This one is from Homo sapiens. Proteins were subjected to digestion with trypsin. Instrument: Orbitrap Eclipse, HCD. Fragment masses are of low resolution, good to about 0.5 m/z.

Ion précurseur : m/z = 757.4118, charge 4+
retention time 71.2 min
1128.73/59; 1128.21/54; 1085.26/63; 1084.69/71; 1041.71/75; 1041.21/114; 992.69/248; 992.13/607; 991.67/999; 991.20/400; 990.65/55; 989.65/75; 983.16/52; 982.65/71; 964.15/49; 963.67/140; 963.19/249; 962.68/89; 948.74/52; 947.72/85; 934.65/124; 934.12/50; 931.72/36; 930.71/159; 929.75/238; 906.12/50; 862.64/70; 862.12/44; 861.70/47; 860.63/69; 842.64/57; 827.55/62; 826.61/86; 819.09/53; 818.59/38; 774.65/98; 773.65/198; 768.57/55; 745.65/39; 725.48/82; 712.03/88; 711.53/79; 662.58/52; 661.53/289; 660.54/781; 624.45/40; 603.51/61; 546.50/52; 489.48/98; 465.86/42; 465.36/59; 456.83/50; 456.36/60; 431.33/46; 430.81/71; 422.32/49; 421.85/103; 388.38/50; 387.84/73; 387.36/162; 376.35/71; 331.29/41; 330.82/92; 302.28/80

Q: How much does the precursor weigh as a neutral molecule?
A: Result 3025.618 Da; calc: (m/z − 1.00728) × 4.

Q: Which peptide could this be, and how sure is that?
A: (tmtpro)-AIGGGLSSVGGGSSTIK(tmtpro)YTTTSSSSR
ID confidence: confident

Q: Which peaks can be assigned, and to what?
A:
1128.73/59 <?>; 1128.21/54 <?>; 1085.26/63 <?>; 1084.69/71 <?>; 1041.71/75 <?>; 1041.21/114 <?>; 992.69/248 <?>; 992.13/607 <?>; 991.67/999 <?>; 991.20/400 <y17++>; 990.65/55 <y9 isotope>; 989.65/75 <y9>; 983.16/52 <?>; 982.65/71 <?>; 964.15/49 <?>; 963.67/140 <?>; 963.19/249 <?>; 962.68/89 <y16++>; 948.74/52 <b8 isotope>; 947.72/85 <b8>; 934.65/124 <?>; 934.12/50 <y15++>; 931.72/36 <?>; 930.71/159 <b8-H2O isotope>; 929.75/238 <b8-H2O>; 906.12/50 <?>; 862.64/70 <?>; 862.12/44 <y13++>; 861.70/47 <b7 isotope>; 860.63/69 <b7>; 842.64/57 <b7-H2O>; 827.55/62 <?>; 826.61/86 <y8>; 819.09/53 <?>; 818.59/38 <y12++>; 774.65/98 <b6 isotope>; 773.65/198 <b6>; 768.57/55 <?>; 745.65/39 <a6>; 725.48/82 <y7>; 712.03/88 <?>; 711.53/79 <y10++>; 662.58/52 <?>; 661.53/289 <b5 isotope>; 660.54/781 <b5>; 624.45/40 <y6>; 603.51/61 <b4>; 546.50/52 <b3>; 489.48/98 <b2>; 465.86/42 <?>; 465.36/59 <?>; 456.83/50 <?>; 456.36/60 <?>; 431.33/46 <?>; 430.81/71 <?>; 422.32/49 <?>; 421.85/103 <?>; 388.38/50 <?>; 387.84/73 <?>; 387.36/162 <b6++>; 376.35/71 <b1>; 331.29/41 <y3-H2O>; 330.82/92 <b5++>; 302.28/80 <?>

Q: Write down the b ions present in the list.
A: b1, b2, b3, b4, b5, b6, b7 and b8.

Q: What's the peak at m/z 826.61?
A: For m/z 826.61, the assignment is y8: the last 8 residues (TTTSSSSR), charge 1+.

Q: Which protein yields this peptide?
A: Keratin, type II cytoskeletal 6A (KRT6A, P02538), residues 534 to 559; number of other genes with the same peptide: 1.

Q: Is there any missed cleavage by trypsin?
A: 1 (after K17).